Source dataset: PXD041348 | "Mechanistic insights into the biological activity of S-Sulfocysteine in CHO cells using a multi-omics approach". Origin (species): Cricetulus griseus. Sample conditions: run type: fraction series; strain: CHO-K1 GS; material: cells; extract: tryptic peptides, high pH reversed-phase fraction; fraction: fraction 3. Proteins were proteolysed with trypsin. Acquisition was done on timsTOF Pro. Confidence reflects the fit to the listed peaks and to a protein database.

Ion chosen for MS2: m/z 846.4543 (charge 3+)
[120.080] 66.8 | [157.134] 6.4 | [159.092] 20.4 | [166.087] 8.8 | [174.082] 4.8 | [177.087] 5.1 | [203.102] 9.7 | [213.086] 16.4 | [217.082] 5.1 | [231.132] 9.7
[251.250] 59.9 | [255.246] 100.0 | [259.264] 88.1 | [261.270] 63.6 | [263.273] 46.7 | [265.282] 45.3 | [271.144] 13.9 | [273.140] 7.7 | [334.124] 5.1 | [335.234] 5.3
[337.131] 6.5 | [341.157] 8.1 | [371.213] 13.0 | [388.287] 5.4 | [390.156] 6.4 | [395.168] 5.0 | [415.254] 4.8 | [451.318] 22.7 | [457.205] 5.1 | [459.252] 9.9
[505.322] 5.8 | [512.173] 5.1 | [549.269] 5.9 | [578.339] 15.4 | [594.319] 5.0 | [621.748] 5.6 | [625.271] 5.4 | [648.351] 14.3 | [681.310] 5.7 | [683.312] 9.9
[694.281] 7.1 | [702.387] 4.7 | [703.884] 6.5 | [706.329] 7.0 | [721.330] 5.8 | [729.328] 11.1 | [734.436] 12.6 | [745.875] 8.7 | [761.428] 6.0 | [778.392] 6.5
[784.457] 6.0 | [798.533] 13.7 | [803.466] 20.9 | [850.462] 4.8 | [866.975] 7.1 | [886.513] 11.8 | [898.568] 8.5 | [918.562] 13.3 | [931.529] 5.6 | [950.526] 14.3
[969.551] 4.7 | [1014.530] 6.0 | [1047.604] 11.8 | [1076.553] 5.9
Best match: [+304.2071]-SLAASLAEPDFVM[+15.9949]TDFAK[+304.2071] - 90%
Modifications: a TMTpro tag on the N-terminus, oxidation on M13 and a TMTpro tag on K18
Molecular formula: C102[13C]14H183N21[15N]4O35S
Theoretical neutral mass: 2536.3380 Da
Bonds covered: 6 of 17
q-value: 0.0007
Protein match: Ubiquitin-like modifier-activating enzyme 1 (Uba1, G3IBG3)
Stretches of unproven order: S1-L2, A3-S5, L6-A7, P9-T14, D15-A17
Assigned peaks:
- imm. F, 120.08
- y1, 451.32
- b2, 505.32
- b5, 734.44
- y10++, 745.88
- y4, 784.46
- b7, 918.56
- y6-H2O, 1014.53
- b8, 1047.60